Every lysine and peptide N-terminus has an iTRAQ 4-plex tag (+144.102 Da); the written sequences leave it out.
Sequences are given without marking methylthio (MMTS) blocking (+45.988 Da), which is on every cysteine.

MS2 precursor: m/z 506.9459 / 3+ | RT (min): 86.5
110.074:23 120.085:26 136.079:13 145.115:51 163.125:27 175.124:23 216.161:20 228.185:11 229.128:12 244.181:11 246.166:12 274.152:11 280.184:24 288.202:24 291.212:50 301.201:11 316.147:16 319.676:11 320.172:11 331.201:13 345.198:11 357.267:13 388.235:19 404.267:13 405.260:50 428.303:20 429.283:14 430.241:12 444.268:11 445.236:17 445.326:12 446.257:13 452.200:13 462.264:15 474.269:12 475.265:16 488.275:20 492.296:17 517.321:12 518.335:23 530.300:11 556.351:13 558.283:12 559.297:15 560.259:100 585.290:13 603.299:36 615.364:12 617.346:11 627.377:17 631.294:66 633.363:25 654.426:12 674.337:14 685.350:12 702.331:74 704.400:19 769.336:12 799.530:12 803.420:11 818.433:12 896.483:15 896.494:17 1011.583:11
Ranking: {"WNDAAIADLNK": "99%"}
Monoisotopic mass: 1517.8082 Da
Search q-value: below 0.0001
Species: Acidithiobacillus ferrooxidans
Neutral mass: 1517.816 Da
Order taken from the database: W1-N2
Fragment annotation: 560.259 b3+, 702.331 b5+, 631.294 b4+, 291.212 y1+, 405.260 y2+, 603.299 a4+, 633.363 y4+, 518.335 y3+, 388.235 y2-NH3+, 704.400 y5+, 445.236 b2+, 674.337 a5+, 615.364 y4-H2O+

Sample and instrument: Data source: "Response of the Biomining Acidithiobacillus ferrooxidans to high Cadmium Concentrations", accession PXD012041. The sample analysed here came from Acidithiobacillus ferrooxidans ATCC 53993. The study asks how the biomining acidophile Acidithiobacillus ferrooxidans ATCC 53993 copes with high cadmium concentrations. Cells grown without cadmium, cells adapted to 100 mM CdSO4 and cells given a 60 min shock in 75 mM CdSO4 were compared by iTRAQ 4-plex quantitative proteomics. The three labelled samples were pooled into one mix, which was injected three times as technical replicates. Sample details: strain: ATCC 53993; material: cells; itraq mix: control (114), adapted to 100 mM CdSO4 (115), 60 min shock in 75 mM CdSO4 (116). Proteins were digested with trypsin. Measured on TripleTOF 5600.